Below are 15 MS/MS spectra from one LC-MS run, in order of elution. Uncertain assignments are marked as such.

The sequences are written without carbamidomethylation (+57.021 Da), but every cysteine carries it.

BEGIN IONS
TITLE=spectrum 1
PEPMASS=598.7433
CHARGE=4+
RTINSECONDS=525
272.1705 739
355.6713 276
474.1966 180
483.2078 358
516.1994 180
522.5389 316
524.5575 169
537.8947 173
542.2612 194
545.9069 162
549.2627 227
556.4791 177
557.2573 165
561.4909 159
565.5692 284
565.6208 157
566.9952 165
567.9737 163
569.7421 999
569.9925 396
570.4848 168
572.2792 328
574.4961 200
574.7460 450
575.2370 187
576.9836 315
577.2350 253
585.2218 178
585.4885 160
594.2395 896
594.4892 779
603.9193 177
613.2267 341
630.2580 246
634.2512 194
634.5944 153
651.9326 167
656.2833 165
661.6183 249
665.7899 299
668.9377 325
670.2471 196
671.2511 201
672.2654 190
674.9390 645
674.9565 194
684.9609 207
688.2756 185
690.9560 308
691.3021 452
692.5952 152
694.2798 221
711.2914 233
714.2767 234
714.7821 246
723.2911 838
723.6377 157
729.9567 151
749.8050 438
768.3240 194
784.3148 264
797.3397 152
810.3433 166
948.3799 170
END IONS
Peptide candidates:
- SHSDASVGSHSSTESEHGSSS(ph)PR [75%]
- SHSDASVGSHSSTESEHGSS(ph)SPR [10%]
Assigned peaks (first sequence): y2 +PR at 272.1705, y13^2 at 714.2767, y20^3 at 694.2798, y21^3 +S at 723.2911, y22^4 +H at 576.9836, b6 at 585.2218, b10^2 at 483.2078, b20^3 at 651.9326, y6-H3PO4 at 572.2792, b9-H2O at 810.3433, b10-H2O^2 at 474.1966, b16-H2O^2 at 784.3148, parent-H2O^4 at 594.2395, parent-NH3^4 at 594.4892, y22^4 M+1 at 577.2350, y13^2 M+1 at 714.7821

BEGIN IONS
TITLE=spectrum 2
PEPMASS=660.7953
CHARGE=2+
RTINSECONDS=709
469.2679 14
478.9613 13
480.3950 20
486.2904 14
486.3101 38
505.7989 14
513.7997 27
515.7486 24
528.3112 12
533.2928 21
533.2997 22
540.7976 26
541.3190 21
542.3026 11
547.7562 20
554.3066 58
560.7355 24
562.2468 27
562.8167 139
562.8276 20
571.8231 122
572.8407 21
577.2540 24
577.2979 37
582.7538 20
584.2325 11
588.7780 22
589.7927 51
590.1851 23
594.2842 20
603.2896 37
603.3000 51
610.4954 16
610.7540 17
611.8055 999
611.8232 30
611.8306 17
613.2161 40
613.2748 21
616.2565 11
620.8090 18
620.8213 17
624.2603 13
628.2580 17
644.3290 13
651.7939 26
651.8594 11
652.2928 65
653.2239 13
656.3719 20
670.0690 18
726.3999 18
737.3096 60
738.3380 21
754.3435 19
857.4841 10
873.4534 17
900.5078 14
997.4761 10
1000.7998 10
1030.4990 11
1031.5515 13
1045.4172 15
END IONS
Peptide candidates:
- S(ph)RSRTS(ph)PITR [85%]
- S(ph)RSRT(ph)SPITR [10%]
Assigned peaks (first sequence): y4 at 486.3101, y6 +TS(ph) at 754.3435, y8 +SR at 997.4761, y9^2 +R at 577.2979, b8 at 1045.4172, y6-H3PO4 at 656.3719, y9-H3PO4^2 at 528.3112, b4-H3PO4 at 469.2679, b6-H3PO4 at 737.3096, parent-H3PO4^2 at 611.8055, parent-H2O^2 at 651.7939

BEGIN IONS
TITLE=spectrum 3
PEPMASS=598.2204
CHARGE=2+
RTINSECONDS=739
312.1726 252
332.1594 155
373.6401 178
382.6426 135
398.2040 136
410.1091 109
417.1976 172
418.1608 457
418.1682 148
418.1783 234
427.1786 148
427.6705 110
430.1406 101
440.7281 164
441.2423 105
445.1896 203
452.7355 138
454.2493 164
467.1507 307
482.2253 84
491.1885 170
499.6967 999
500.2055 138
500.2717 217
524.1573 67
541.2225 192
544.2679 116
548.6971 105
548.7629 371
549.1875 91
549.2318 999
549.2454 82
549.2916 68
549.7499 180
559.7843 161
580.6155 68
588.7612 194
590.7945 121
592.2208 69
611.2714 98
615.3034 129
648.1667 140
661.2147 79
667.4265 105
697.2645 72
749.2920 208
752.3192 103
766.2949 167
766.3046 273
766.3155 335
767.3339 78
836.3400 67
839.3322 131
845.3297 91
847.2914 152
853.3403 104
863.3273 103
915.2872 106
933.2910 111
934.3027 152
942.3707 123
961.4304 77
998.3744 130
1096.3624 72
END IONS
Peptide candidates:
- VYS(ph)PY(ph)NHR [99%]
Assigned peaks: y2 +HR at 312.1726, y5 +PY(ph)N at 766.3046, y6 +S(ph) at 933.2910, y6^2 at 467.1507, y7 +Y at 1096.3624, b3 +VYS(ph) at 430.1406, y6-H2O at 915.2872, y6-H3PO4^2 at 418.1682, y7-H3PO4 at 998.3744, y7-H3PO4^2 at 499.6967, b3-H3PO4 at 332.1594, parent-H3PO4^2 at 549.2318

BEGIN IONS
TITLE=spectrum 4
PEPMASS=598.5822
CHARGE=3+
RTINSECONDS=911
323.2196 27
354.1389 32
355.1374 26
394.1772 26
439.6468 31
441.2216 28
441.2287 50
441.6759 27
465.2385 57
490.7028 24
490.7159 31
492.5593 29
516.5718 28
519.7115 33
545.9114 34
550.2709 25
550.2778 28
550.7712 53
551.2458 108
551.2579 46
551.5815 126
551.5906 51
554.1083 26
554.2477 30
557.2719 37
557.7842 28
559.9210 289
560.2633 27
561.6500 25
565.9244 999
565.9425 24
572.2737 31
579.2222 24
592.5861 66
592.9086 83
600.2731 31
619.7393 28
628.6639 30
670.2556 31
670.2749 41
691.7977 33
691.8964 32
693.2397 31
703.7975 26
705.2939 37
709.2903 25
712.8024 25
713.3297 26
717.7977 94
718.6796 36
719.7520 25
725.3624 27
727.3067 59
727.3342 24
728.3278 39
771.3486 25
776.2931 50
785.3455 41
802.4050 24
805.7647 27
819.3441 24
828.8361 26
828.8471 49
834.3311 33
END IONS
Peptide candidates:
- HSENETS(ph)DREDGLPK [65%]
- HSENET(ph)SDREDGLPK [25%]
Assigned peaks (first sequence): y8^2 at 465.2385, y14^2 at 828.8361, b3 +HSE at 354.1389, y10-H3PO4^2 at 550.2709, b5-H2O at 579.2222, b9-H3PO4^2 at 519.7115, b12-H3PO4^2 at 670.2556, parent-H3PO4^3 at 565.9244, parent-H2O^3 at 592.5861, parent-NH3^3 at 592.9086

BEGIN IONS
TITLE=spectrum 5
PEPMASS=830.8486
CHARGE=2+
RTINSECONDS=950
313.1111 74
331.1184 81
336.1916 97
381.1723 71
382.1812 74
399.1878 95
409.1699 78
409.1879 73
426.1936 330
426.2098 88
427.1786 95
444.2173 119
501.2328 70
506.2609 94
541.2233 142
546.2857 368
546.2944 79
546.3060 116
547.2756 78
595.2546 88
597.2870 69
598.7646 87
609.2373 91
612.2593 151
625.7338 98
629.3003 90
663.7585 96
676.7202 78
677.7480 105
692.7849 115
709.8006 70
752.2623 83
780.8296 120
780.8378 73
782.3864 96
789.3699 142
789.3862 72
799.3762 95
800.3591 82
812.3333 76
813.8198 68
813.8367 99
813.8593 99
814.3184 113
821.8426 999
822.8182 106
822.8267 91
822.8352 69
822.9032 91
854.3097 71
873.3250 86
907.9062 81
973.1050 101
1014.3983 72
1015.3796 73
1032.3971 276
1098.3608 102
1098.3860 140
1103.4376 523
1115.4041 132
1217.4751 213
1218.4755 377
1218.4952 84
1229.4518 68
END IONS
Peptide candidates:
- QDSINAY(ph)NEPNSTK [90%]
Assigned peaks: y5 at 546.2857, y7 +NE at 789.3699, y8 +Y(ph) at 1032.3971, y9 +A at 1103.4376, y10 +N at 1217.4751, y10^2 at 609.2373, b3 +QDS at 331.1184, b4 +I at 444.2173, b6 +NA at 629.3003, b9 +Y(ph)NE at 1115.4041, y8-H2O at 1014.3983, y8-NH3 at 1015.3796, b3-H2O at 313.1111, b4-H2O at 426.1936, b4-NH3 at 427.1786, b5-NH3 at 541.2233, b6-NH3 at 612.2593, b7-H2O at 854.3097, b9-NH3 at 1098.3860, parent-H2O^2 at 821.8426

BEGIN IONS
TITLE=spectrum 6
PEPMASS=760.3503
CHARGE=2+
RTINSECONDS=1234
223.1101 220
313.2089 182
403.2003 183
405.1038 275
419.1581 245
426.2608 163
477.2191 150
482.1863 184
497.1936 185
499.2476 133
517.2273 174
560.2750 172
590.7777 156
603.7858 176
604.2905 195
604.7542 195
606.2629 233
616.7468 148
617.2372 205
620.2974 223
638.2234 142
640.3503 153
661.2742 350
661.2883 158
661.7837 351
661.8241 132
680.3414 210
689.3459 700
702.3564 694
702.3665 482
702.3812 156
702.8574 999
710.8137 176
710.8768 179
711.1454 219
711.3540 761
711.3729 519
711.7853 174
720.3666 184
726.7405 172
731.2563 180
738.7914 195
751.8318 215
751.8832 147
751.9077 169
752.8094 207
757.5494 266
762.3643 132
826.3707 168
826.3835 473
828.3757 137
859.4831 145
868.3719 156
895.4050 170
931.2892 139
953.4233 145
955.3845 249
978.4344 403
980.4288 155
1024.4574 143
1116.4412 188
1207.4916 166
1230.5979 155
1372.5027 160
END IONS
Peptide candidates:
- VVNITS(ph)PGHDASSR [90%]
Assigned peaks: y8 at 826.3835, y9^2 +S(ph) at 497.1936, y11 +IT at 1207.4916, y12^2 +N at 661.2742, y13^2 +V at 710.8137, y4-NH3 at 403.2003, y5-H2O at 517.2273, y9-H3PO4 at 895.4050, y13-H3PO4^2 at 661.8241, parent-H3PO4^2 at 711.3540, parent-NH3^2 at 751.8318

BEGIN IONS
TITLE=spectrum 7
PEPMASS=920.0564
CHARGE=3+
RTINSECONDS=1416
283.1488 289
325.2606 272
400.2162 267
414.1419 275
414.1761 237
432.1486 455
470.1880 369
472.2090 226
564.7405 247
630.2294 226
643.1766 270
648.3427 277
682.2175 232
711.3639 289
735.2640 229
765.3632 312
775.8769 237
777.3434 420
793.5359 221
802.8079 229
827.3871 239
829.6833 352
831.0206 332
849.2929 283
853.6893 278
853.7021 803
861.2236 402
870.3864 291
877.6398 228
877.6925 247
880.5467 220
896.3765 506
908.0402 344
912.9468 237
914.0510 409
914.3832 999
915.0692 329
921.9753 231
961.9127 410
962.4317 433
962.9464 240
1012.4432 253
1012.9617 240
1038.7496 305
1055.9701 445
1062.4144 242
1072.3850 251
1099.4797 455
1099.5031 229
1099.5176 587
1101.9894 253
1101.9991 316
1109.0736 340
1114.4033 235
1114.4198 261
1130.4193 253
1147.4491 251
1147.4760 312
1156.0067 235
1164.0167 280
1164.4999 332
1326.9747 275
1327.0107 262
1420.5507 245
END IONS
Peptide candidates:
- EAACESSTPSWASDHNY(ph)NAVKPEK [55%]
Assigned peaks: y16^2 at 961.9127, y17^2 +T at 1012.4432, y18^2 +S at 1055.9701, y19^2 +S at 1099.4797, y20^2 +E at 1164.0167, y21^3 +C at 829.6833, b4 at 432.1486, b7 +ESS at 735.2640, b4-H2O at 414.1419, b6-H2O at 630.2294, parent-H2O^3 at 914.0510, parent-NH3^3 at 914.3832

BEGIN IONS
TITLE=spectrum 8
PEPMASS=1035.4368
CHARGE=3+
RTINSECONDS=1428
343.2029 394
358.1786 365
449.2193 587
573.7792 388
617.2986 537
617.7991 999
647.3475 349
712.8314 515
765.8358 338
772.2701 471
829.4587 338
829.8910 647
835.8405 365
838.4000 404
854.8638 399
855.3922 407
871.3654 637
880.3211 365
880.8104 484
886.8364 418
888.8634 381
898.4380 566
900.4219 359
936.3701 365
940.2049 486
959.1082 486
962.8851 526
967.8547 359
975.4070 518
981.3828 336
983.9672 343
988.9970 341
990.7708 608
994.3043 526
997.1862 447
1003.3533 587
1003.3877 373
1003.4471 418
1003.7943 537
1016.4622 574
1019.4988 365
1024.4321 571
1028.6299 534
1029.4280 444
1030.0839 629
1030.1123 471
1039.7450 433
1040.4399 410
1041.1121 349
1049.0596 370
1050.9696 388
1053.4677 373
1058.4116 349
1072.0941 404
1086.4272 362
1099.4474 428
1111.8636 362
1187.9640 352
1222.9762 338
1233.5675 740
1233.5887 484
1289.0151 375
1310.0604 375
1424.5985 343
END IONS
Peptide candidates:
- EQDNSES(ph)PNGRTS(ph)PLVSQNNEQGSTLR [25%]
- EQDNS(ph)ESPNGRTS(ph)PLVSQNNEQGSTLR [20%]
Assigned peaks (first sequence): y10^2 at 573.7792, y11 +S at 1233.5887, y11^2 at 617.2986, y15^2 at 855.3922, y17^2 +RT at 983.9672, b15^2 at 886.8364, b16^2 +V at 936.3701, b7-H3PO4 at 772.2701, parent-H2O^3 at 1029.4280

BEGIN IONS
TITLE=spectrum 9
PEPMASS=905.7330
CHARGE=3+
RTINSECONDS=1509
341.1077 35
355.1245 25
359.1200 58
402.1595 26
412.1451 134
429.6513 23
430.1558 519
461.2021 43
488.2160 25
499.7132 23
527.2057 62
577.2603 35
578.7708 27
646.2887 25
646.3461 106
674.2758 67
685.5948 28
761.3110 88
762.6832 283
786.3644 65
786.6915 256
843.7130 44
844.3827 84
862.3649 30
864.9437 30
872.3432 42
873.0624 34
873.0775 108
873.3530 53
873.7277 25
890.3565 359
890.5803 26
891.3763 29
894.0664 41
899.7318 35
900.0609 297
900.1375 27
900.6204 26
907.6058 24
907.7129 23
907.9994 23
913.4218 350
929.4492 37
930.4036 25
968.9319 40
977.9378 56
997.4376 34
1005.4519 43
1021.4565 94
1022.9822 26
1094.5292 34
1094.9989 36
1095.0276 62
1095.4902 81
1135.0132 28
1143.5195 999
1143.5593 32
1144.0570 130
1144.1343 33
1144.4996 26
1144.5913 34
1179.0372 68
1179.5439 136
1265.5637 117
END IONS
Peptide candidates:
- GEGDAPFSEPGTTSTQRPSS(ph)PETATK [70%]
- GEGDAPFSEPGTTSTQRPS(ph)SPETATK [15%]
Assigned peaks (first sequence): y6 at 646.3461, y9 +PSS(ph) at 997.4376, y10^2 +R at 577.2603, y17^2 at 913.4218, y18^2 +E at 977.9378, y19^2 +S at 1021.4565, y20^2 +F at 1094.9989, y21^2 +P at 1143.5195, y22^2 +A at 1179.0372, y24^3 +GD at 843.7130, b4 at 359.1200, b5 +A at 430.1558, b6 +P at 527.2057, b7 +F at 674.2758, b8 +S at 761.3110, b9 +E at 890.3565, y18-H2O^2 at 968.9319, y21-H3PO4^2 at 1094.5292, y21-NH3^2 at 1135.0132, b4-H2O at 341.1077, b5-H2O at 412.1451, b9-H2O at 872.3432, a5 at 402.1595, parent-H3PO4^3 at 873.0775, parent-H2O^3 at 899.7318, parent-NH3^3 at 900.0609, internal-PFSE at 461.2021, y21-H3PO4^2 M+1 at 1095.0276, y22^2 M+1 at 1179.5439

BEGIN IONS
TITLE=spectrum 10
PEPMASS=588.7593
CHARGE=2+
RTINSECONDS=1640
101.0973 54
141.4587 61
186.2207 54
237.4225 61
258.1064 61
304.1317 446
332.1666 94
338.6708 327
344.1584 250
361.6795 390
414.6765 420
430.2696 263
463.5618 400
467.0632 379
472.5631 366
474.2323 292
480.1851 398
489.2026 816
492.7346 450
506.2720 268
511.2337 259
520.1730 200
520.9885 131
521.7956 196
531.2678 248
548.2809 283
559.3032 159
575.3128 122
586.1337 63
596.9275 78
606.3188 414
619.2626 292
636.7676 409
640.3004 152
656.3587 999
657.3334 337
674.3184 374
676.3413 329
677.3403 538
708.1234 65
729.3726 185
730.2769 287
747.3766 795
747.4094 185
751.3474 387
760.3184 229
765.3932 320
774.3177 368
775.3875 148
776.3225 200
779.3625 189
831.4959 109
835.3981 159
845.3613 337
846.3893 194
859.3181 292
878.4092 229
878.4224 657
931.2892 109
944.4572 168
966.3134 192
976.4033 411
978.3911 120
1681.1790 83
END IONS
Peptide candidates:
- SLMATS(ph)PAYR [80%]
- SLMAT(ph)SPAYR [10%]
Assigned peaks (first sequence): y4 at 506.2720, y6 +TS(ph) at 774.3177, y7 +A at 845.3613, y8 +M at 976.4033, b3 +SLM at 332.1666, y6-H3PO4 at 676.3413, y7-H3PO4 at 747.3766, y8-H3PO4 at 878.4224

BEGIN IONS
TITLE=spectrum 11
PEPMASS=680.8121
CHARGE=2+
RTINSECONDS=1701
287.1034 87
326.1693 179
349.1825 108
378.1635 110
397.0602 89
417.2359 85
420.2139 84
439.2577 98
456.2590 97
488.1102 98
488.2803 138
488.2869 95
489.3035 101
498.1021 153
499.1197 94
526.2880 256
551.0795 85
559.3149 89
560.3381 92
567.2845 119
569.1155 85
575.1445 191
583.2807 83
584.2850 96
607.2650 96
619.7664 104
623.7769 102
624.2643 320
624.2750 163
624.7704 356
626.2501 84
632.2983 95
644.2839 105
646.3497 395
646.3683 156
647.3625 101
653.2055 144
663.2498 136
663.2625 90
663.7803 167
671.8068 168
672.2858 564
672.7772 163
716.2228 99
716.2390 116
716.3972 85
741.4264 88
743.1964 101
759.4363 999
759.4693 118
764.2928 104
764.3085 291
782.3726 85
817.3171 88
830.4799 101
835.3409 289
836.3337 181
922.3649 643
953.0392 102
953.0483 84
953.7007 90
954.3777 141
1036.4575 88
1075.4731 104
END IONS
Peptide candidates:
- LPDISATY(ph)ASSR [98%]
Assigned peaks: y3 +SSR at 349.1825, y4 +A at 420.2139, y5 +Y(ph) at 663.2498, y6 +T at 764.2928, y7 +A at 835.3409, y8 +S at 922.3649, y11^2 +PDI at 624.2643, b3 +LPD at 326.1693, b4 +I at 439.2577, b5 +S at 526.2880, y7-H2O at 817.3171, parent-H2O^2 at 671.8068, parent-NH3^2 at 672.2858, y11^2 M+1 at 624.7704

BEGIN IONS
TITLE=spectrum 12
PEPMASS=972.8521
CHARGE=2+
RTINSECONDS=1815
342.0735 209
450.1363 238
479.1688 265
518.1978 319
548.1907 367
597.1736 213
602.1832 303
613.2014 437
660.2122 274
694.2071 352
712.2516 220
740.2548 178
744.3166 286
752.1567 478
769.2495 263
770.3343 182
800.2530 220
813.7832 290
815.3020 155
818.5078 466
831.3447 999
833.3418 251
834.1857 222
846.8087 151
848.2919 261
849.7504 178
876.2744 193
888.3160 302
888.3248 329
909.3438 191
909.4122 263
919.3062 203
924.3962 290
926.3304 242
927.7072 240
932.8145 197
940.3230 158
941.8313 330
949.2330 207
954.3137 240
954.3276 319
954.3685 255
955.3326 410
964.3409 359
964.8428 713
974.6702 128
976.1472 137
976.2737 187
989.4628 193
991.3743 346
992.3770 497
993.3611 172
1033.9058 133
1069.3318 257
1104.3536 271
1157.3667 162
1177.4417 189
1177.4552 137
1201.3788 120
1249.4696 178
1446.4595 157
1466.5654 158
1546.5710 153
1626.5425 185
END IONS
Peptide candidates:
- GNFCCEWCSY(ph)QTPR [80%]
- GNFCCEWCSYQT(ph)PR [5%]
Assigned peaks (first sequence): y5 at 744.3166, y6 +S at 831.3447, y7 +C at 991.3743, y8 +W at 1177.4552, y11 +CCE at 1626.5425, y11^2 at 813.7832, b4 at 479.1688, b7 +CEW at 954.3276, b9 +CS at 1201.3788, a7 at 926.3304, parent-NH3^2 at 964.3409, parent-NH3^2 M+1 at 964.8428

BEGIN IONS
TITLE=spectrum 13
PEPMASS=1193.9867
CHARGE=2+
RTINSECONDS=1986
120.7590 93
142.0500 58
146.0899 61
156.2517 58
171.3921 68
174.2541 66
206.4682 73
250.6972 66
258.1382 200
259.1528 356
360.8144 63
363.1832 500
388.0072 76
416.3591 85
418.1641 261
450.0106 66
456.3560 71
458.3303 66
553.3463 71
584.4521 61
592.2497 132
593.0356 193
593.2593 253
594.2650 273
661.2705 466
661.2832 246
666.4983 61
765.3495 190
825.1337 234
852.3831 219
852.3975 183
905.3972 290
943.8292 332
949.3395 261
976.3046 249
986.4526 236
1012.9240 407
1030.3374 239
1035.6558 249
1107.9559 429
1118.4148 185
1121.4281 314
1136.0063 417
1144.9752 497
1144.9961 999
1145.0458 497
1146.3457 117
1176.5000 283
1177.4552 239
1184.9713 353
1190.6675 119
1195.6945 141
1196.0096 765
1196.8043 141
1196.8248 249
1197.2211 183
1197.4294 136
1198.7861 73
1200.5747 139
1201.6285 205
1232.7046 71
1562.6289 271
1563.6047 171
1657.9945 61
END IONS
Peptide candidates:
- S(ph)STSGATSFGSNEEISECLSEK [30%]
- SSTSGATSFGS(ph)NEEISECLSEK [10%]
- SSTSGATS(ph)FGSNEEISECLSEK [10%]
Assigned peaks (first sequence): y3 +SEK at 363.1832, y6 +ECL at 765.3495, y7 +S at 852.3831, b8-H3PO4 at 661.2832, parent-H3PO4^2 at 1144.9961, parent-H2O^2 at 1184.9713

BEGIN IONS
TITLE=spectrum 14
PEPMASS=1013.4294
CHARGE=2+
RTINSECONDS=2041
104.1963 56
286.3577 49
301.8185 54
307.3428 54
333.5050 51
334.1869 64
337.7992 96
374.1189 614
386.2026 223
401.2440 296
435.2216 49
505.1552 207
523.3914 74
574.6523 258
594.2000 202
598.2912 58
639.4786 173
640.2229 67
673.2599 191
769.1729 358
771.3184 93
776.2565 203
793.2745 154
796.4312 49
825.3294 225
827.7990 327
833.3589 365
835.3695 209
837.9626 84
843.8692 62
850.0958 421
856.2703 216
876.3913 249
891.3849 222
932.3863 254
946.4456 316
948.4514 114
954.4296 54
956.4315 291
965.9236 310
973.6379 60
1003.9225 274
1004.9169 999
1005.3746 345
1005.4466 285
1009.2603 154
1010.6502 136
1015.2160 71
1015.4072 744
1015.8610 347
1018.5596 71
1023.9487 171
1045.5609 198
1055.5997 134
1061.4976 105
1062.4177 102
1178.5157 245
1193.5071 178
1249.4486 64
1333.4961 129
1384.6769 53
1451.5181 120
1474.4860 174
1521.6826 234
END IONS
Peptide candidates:
- DEEMSNSTSVIY(ph)SNLTR [85%]
Assigned peaks: y6 at 833.3589, y7 +I at 946.4456, y13 at 1521.6826, y15^2 +EM at 891.3849, b3 +DEE at 374.1189, b4 +M at 505.1552, b7 +SNS at 793.2745, b11 at 1193.5071, b10-H2O at 1062.4177, parent-NH3^2 at 1004.9169

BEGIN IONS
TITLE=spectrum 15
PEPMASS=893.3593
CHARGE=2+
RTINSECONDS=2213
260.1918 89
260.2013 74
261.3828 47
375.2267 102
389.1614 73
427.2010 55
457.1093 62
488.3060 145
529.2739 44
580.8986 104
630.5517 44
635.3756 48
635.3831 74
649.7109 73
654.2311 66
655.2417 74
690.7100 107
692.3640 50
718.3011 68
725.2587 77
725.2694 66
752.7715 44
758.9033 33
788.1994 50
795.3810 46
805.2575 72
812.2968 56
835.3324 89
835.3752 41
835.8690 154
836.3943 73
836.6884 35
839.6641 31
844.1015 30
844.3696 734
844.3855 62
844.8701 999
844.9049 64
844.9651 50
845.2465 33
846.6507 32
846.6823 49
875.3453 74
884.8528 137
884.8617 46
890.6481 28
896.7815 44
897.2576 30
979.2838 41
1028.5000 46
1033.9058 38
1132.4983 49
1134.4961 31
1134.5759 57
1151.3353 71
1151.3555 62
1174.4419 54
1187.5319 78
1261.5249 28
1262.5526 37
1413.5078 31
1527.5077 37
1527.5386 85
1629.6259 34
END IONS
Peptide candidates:
- RNSS(ph)EASS(ph)GDFLDLK [55%]
- RNS(ph)SEASS(ph)GDFLDLK [40%]
Assigned peaks (first sequence): y2 +LK at 260.2013, y3 +D at 375.2267, y4 +L at 488.3060, y5 +F at 635.3756, y10 at 1132.4983, y11 +E at 1261.5249, y14 +NSS(ph) at 1629.6259, b5 at 654.2311, b6 +A at 725.2587, b7 +S at 812.2968, b8 +S(ph) at 979.2838, b10 +GD at 1151.3353, b11^2 +F at 649.7109, b4-H3PO4 at 427.2010, parent-H3PO4^2 at 844.3696, parent-NH3^2 at 884.8528, parent-H3PO4^2 M+1 at 844.8701

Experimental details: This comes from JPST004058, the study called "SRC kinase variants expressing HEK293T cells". The sample under study is from Homo sapiens. Conditions of this sample: strain: HEK293T; material: cell lysate; extract: TiO2 phosphopeptide enrichment. The protein sample was treated with trypsin for digestion.